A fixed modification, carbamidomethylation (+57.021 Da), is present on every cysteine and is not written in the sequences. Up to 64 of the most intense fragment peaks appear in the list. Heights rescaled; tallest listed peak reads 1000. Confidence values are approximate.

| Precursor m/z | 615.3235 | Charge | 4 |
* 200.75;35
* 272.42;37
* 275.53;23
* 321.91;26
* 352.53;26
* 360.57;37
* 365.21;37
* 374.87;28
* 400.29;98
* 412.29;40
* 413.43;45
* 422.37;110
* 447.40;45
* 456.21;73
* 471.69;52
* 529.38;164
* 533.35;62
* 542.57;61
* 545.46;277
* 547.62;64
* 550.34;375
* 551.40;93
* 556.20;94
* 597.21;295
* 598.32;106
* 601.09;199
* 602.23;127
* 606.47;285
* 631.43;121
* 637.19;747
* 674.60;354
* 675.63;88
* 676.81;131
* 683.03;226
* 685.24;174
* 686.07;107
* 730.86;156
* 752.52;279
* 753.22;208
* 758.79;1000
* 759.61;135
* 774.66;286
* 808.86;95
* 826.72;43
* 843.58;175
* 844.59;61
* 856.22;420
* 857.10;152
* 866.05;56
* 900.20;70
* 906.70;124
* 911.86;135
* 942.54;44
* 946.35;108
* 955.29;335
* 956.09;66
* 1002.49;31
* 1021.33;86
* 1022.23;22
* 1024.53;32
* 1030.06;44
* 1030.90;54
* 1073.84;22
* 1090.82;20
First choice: GKNIHPTYSLEEFVNSLEKPR
Confidence: 99%
Theoretical neutral mass: 2457.2652 Da
Precursor error: -0.1 ppm
Matched intensity: 66%
Cleavages seen: 13 of 20
Protein match: 6-phosphogluconate dehydrogenase, decarboxylating (gnd, Q931R3)
Species: Staphylococcus aureus
Neutral mass: 2457.265 Da
Order not fixed by the main ion series: G1-I4, N15-S16, K19-R21
Peaks accounted for:
* 200.75;35 y3++
* 272.42;37 unassigned
* 275.53;23 unassigned
* 321.91;26 y5++
* 352.53;26 unassigned
* 360.57;37 unassigned
* 365.21;37 unassigned
* 374.87;28 b7++
* 400.29;98 y3
* 412.29;40 unassigned
* 413.43;45 b4
* 422.37;110 y7++
* 447.40;45 unassigned
* 456.21;73 unassigned
* 471.69;52 unassigned
* 529.38;164 y4
* 533.35;62 b5-NH3
* 542.57;61 unassigned
* 545.46;277 y9++
* 547.62;64 unassigned
* 550.34;375 b5
* 551.40;93 b5 iso1
* 556.20;94 b10++
* 597.21;295 unassigned
* 598.32;106 unassigned
* 601.09;199 unassigned
* 602.23;127 unassigned
* 606.47;285 b16+++
* 631.43;121 unassigned
* 637.19;747 y16+++
* 674.60;354 y11++
* 675.63;88 unassigned
* 676.81;131 unassigned
* 683.03;226 y17+++
* 685.24;174 b12++
* 686.07;107 unassigned
* 730.86;156 y12++
* 752.52;279 unassigned
* 753.22;208 unassigned
* 758.79;1000 y19+++ or b13++
* 759.61;135 unassigned
* 774.66;286 y13++
* 808.86;95 b14++
* 826.72;43 unassigned
* 843.58;175 y7
* 844.59;61 y7 iso1
* 856.22;420 y14++
* 857.10;152 unassigned
* 866.05;56 unassigned
* 900.20;70 unassigned
* 906.70;124 y15++
* 911.86;135 unassigned
* 942.54;44 y8
* 946.35;108 unassigned
* 955.29;335 y16++
* 956.09;66 unassigned
* 1002.49;31 unassigned
* 1021.33;86 b18-H2O++
* 1022.23;22 unassigned
* 1024.53;32 unassigned
* 1030.06;44 b18++
* 1030.90;54 unassigned
* 1073.84;22 unassigned
* 1090.82;20 unassigned

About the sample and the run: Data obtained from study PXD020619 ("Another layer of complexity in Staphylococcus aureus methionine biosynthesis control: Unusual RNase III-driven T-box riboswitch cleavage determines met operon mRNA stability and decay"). The biological source of the sample is Staphylococcus aureus subsp. aureus str. Newman. Sample conditions: strain: Newman; material: cells; medium: chemically defined medium without methionine; treatment: methionine addition after methionine deprivation; dose: 10 mM methionine. Enzymatic digestion was performed using trypsin. Fragment masses are of low resolution, good to about 0.5 m/z.